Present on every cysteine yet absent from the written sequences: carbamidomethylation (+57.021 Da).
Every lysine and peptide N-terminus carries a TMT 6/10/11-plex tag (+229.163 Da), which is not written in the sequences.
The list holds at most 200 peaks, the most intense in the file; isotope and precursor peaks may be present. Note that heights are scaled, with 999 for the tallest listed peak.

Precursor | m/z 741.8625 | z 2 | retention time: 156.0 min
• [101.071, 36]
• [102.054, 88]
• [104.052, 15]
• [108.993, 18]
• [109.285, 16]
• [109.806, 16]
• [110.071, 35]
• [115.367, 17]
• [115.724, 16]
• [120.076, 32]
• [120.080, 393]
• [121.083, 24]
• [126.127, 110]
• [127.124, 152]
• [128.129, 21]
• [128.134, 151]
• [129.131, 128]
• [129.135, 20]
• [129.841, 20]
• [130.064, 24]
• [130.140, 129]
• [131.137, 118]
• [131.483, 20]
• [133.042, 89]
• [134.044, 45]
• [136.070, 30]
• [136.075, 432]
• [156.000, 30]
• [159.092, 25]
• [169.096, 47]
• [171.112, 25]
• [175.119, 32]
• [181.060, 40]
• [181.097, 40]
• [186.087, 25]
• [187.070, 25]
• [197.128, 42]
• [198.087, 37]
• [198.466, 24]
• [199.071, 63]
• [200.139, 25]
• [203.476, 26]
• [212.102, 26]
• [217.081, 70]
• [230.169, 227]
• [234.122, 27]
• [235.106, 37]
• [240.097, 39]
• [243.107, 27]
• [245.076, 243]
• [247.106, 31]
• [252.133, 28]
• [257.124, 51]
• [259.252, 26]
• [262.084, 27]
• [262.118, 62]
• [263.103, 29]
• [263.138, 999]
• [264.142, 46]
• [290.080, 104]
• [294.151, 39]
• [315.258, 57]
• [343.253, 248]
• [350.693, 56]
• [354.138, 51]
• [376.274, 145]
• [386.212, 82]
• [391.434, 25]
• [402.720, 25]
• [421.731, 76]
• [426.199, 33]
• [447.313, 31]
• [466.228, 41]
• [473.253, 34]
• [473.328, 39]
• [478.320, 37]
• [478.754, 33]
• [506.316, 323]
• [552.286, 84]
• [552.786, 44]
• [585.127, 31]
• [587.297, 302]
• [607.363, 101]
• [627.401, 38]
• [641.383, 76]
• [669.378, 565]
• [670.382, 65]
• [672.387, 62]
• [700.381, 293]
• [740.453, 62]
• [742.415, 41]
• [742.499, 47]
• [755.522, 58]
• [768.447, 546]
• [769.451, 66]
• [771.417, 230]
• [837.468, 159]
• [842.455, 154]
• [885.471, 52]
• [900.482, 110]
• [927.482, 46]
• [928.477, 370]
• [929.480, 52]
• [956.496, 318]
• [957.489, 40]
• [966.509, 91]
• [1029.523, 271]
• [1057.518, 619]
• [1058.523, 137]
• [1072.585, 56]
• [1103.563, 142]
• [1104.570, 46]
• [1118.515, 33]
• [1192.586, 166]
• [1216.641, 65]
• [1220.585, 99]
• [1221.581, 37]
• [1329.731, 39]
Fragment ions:
263.138: y2+
426.199: y3+
343.253: b1+
506.316: b2+
669.378: b3+
768.447: b4+
928.477: b5+
1057.518: b6+
1220.585: b7+
315.258: a1+
478.320: a2+
641.383: a3+
740.453: a4+
900.482: a5+
1029.523: a6+
1192.586: a7+
262.084: CE-CO internal
290.080: CE internal
102.054: imm. E
120.080: imm. F
133.042: imm. C(cam)
136.075: imm. Y
230.169: whole tag
126.127: tag reporter
127.124: tag reporter
128.129: tag reporter
128.134: tag reporter
129.131: tag reporter
129.135: tag reporter
130.140: tag reporter
131.137: tag reporter
121.083: imm. F iso1
264.142: y2+ iso1
670.382: b3+ iso1
769.451: b4+ iso1
929.480: b5+ iso1
1058.523: b6+ iso1
1221.581: b7+ iso1
Assignment: LYYVCEYPF - 0.99
PTMs: only the fixed ones
Precursor mass error: +0.0 ppm
Bonds covered: 7 of 8
Protein: C-type lectin domain-containing protein (CLEC11A, A0ABI8AKB1)
Species: Felis catus
Precursor neutral mass: 1481.710 Da

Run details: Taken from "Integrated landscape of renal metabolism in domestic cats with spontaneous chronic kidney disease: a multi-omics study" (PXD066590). Organism: Felis catus. Conditions of this sample: material: kidney cortex. The protease used was trypsin. The mass spectrometer used for acquisition was Orbitrap Fusion Lumos.